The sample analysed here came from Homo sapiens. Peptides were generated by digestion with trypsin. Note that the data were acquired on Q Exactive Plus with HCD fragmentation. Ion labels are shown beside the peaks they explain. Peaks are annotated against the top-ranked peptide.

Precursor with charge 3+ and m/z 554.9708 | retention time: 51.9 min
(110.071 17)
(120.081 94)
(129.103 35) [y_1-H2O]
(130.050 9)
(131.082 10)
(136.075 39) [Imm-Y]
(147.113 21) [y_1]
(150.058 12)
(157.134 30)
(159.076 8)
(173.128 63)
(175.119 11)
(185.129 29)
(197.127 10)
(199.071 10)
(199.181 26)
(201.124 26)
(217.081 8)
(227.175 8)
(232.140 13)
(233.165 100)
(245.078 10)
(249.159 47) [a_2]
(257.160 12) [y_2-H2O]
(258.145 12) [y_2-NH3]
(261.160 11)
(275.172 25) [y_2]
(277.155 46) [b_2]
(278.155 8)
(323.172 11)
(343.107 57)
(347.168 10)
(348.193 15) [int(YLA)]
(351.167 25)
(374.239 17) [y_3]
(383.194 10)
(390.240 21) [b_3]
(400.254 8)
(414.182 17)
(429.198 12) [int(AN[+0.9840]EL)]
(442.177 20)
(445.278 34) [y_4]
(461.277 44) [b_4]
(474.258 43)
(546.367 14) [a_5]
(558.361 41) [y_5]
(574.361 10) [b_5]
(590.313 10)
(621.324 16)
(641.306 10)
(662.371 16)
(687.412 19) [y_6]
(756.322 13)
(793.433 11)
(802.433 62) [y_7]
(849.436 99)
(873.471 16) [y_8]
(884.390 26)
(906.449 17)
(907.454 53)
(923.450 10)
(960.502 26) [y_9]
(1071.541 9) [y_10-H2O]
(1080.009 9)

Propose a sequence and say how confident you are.
IYLAIESAN[+0.9840]ELAVQK (confidence 0.99)

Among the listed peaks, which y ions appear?
y1, y2, y3, y4, y5, y6, y7, y8 and y9.

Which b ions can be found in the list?
b2, b3, b4 and b5.